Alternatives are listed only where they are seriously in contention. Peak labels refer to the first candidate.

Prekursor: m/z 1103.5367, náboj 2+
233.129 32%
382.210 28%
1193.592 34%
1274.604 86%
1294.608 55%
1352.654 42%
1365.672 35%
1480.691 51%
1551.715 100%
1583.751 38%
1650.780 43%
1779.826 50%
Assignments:
1193.592	y11
1294.608	y12
1365.672	y13
1480.691	y14
1551.715	y15
1650.780	y16
1779.826	y17
Top hit: AGAQVEVADATSLDEMTALASR
Reliability: very likely
PTMs: none | Monoisotopic mass: 2205.0583 Da | Explained intensity: 62% | Backbone bonds with an ion: 7 of 21 | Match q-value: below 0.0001

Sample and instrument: The sample derives from Microbacterium sp. Sample details: strain: HG3. Proteolytic enzyme: trypsin. MS/MS acquired on Q Exactive HF.